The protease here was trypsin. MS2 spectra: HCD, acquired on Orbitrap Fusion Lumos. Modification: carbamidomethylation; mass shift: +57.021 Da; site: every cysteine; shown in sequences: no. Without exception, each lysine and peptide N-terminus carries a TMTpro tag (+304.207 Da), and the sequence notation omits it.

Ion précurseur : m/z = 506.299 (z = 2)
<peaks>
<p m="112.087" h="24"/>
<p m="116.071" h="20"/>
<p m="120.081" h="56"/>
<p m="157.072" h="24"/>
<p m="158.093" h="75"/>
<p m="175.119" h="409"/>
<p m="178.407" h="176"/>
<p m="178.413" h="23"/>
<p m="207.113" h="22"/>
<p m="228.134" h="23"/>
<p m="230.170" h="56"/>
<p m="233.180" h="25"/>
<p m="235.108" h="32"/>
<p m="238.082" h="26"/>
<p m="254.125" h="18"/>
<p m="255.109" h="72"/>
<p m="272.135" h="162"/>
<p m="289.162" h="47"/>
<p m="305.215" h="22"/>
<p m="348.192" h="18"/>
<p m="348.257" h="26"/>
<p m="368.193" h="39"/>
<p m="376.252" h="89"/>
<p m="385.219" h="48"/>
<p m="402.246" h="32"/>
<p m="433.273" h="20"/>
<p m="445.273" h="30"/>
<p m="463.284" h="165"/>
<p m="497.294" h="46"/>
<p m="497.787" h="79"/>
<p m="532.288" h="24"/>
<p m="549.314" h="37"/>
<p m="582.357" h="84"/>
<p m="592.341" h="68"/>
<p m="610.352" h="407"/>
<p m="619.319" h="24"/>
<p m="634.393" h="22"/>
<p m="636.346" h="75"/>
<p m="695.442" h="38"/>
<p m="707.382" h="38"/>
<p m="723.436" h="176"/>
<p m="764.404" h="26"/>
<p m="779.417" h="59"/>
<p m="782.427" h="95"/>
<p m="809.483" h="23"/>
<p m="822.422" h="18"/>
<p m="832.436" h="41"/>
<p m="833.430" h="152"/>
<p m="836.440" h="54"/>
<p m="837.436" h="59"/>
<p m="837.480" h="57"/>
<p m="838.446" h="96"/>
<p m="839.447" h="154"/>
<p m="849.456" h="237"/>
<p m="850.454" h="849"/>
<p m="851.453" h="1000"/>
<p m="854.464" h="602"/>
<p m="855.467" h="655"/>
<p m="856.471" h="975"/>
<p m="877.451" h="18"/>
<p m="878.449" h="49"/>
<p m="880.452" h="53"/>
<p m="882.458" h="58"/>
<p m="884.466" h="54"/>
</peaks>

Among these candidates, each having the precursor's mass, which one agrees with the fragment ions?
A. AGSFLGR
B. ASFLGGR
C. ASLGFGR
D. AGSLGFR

Choose B, ASFLGGR.

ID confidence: confident, 98%
Peak labels:
  175.119 y1
  289.162 y3
  402.246 y4
  549.314 y5
  636.346 y6
  376.252 b1
  463.284 b2
  610.352 b3
  723.436 b4
  837.480 b6
  158.093 y1-NH3
  272.135 y3-NH3
  385.219 y4-NH3
  532.288 y5-NH3
  619.319 y6-NH3
  445.273 b2-H2O
  592.341 b3-H2O
  348.257 a1
  582.357 a3
  695.442 a4
  809.483 a6
  497.294 prec-H2O(2+)
  497.787 prec-NH3(2+)
  228.134 int. LGG
  348.192 int. SFL
  112.087 imm. R-NH3
  120.081 imm. F
  305.215 whole tag